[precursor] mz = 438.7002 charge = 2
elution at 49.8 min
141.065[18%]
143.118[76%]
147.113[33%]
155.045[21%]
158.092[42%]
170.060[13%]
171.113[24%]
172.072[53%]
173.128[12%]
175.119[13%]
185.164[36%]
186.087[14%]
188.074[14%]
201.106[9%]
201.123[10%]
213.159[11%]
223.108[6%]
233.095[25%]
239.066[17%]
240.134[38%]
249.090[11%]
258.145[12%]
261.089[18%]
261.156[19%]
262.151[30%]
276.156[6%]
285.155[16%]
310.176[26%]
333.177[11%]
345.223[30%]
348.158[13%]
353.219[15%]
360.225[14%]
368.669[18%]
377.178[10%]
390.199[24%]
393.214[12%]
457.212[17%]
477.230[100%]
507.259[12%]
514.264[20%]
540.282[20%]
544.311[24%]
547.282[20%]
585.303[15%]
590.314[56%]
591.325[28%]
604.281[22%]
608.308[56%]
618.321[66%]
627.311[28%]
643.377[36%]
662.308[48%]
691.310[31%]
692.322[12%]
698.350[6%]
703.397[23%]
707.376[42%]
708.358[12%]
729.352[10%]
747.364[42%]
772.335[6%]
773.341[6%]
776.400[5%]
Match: NASFM[Oxidation]YK - fairly high, 90%
Modifications: oxidation on M5; Theoretical neutral mass: 875.3847 Da; Precursor mass error: +1.3 ppm; Cleavages seen: 5 of 6; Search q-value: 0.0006; From protein: Large ribosomal subunit assembly factor BipA (bipA, A0A150WCS3); Observed mass: 875.386 Da; Order taken from the database: N1-A2
Peak annotations:
141.065[18%] (n/a)
143.118[76%] (n/a)
147.113[33%] (y1)
155.045[21%] (n/a)
158.092[42%] (a2)
170.060[13%] (n/a)
171.113[24%] (n/a)
172.072[53%] (n/a)
173.128[12%] (n/a)
175.119[13%] (n/a)
185.164[36%] (n/a)
186.087[14%] (b2)
188.074[14%] (n/a)
201.106[9%] (n/a)
201.123[10%] (n/a)
213.159[11%] (n/a)
223.108[6%] (n/a)
233.095[25%] (n/a)
239.066[17%] (n/a)
240.134[38%] (n/a)
249.090[11%] (n/a)
258.145[12%] (n/a)
261.089[18%] (n/a)
261.156[19%] (n/a)
262.151[30%] (n/a)
276.156[6%] (n/a)
285.155[16%] (n/a)
310.176[26%] (y2)
333.177[11%] (n/a)
345.223[30%] (n/a)
348.158[13%] (n/a)
353.219[15%] (n/a)
360.225[14%] (n/a)
368.669[18%] (n/a)
377.178[10%] (n/a)
390.199[24%] (n/a)
393.214[12%] (y3-CH4SO)
457.212[17%] (y3)
477.230[100%] (n/a)
507.259[12%] (n/a)
514.264[20%] (n/a)
540.282[20%] (y4-CH4SO)
544.311[24%] (n/a)
547.282[20%] (n/a)
585.303[15%] (n/a)
590.314[56%] (n/a)
591.325[28%] (n/a)
604.281[22%] (y4)
608.308[56%] (n/a)
618.321[66%] (n/a)
627.311[28%] (y5-CH4SO)
643.377[36%] (n/a)
662.308[48%] (n/a)
691.310[31%] (y5)
692.322[12%] (n/a)
698.350[6%] (y6-CH4SO)
703.397[23%] (n/a)
707.376[42%] (n/a)
708.358[12%] (n/a)
729.352[10%] (n/a)
747.364[42%] (n/a)
772.335[6%] (n/a)
773.341[6%] (n/a)
776.400[5%] (n/a)
Likely co-fragmented peptide: GNLLSGGEK [z=2] - 172.072 b2 | 276.156 y2 | 285.155 b3 | 333.177 y3 | 390.199 y4 | 477.230 y5 | 590.314 y6 | 703.397 y7

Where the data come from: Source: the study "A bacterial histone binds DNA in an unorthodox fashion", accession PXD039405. Experimental condition: organism: Bdellovibrio bacteriovorus; material: cells; extract: whole cell extract; method: Q Exactive, HCD, 120 min gradient. The protein sample was treated with trypsin for digestion. Fragment ions were generated by HCD.